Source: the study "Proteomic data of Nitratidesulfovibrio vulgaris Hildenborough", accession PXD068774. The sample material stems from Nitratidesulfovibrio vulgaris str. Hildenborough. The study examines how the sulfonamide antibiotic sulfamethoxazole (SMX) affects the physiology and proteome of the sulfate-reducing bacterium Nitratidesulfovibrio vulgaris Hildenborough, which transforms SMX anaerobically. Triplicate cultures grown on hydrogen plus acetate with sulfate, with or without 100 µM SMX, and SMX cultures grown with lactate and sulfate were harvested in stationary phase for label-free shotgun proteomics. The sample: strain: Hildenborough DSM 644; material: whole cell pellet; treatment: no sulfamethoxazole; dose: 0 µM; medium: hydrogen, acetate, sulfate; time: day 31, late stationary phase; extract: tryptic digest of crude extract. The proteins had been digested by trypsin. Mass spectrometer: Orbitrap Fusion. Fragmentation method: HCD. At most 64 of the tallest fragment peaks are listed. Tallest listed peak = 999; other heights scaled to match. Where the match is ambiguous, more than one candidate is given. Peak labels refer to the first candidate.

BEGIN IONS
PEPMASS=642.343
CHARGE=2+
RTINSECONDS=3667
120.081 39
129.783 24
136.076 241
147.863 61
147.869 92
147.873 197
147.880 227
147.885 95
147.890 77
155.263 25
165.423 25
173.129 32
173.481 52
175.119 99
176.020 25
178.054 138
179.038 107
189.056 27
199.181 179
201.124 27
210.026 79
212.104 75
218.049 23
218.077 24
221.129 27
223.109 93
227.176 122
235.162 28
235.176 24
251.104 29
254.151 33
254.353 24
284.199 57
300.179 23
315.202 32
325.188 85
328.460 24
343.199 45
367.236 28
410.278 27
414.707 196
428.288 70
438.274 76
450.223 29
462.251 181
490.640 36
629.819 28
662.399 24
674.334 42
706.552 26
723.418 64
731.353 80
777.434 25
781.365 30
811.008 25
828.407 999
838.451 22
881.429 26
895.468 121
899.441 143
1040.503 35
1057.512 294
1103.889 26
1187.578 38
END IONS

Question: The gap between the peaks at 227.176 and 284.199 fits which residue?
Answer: Gap 57.023: glycine (G), residue mass 57.021.

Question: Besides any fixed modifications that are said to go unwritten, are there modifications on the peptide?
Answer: No, nothing to report.

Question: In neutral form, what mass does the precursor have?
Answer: 1282.671 Da, which is the difference m/z − 1.00728 multiplied by 2.

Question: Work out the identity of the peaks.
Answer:
* 175.119 = y_1
* 199.181 = a_2
* 227.176 = b_2
* 284.199 = b_3
* 343.199 = int(LGTA)
* 367.236 = b_4-18
* 414.707 = y_8^2
* 438.274 = b_5-18
* 450.223 = y_9^2
* 462.251 = y_4
* 674.334 = y_6
* 731.353 = y_7
* 828.407 = y_8
* 881.429 = y_9-18
* 899.441 = y_9
* 1057.512 = y_11

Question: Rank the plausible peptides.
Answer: LLGTAPGPDGMVR (prob. 99%)

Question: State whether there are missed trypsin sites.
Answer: There are none.

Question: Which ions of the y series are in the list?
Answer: y1, y4, y6, y7, y8, y9 and y11.

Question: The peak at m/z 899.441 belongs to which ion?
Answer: For m/z 899.441, the assignment is y_9: the last 9 residues (APGPDGMVR), charge 1+.

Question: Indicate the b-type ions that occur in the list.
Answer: b2 and b3.